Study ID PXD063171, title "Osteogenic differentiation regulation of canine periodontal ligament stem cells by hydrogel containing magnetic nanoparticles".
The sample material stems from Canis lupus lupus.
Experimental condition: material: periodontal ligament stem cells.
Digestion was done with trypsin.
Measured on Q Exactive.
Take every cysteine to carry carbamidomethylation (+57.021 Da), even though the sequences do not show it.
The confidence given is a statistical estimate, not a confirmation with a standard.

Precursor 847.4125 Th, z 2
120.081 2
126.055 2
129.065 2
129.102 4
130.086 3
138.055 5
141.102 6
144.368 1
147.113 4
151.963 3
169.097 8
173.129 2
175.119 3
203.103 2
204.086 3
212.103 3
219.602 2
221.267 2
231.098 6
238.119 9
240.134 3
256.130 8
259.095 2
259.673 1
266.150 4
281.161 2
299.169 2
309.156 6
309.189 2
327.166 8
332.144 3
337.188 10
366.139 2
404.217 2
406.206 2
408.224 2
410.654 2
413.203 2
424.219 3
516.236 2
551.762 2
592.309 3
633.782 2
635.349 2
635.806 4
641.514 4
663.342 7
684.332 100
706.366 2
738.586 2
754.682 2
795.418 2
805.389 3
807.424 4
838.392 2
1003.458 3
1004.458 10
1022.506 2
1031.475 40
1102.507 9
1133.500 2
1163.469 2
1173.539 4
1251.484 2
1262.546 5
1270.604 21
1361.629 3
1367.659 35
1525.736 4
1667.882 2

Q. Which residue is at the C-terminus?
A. Arginine, symbol R.

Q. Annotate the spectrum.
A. int AG at 129.07, a2 at 141.10, b2 at 169.10, y1 at 175.12, b3-H2O at 238.12, int PAA at 240.13, b3 at 256.13, int APP at 266.15, a4 at 299.17, b4-H2O at 309.16, b4 at 327.17, int APPA at 337.19, b5-H2O at 406.21, b5 at 424.22, y11++ at 516.24, y12++ at 551.76, b7 at 592.31, a8 at 635.35, y14++ at 635.81, b8 at 663.34, y15++ at 684.33, y9 at 805.39, y11 at 1031.48, y12 at 1102.51, y13 at 1173.54, y14 at 1270.60, y15 at 1367.66, y17 at 1525.74

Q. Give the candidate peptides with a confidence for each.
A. APSAPPAAPEAAGGSSAER
P(correct): 0.99

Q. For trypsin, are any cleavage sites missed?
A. No missed cleavages.

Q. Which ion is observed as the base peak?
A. The ion y15++ accounts for m/z 684.332: the last 15 residues (PPAAPEAAGGSSAER), charge 2+.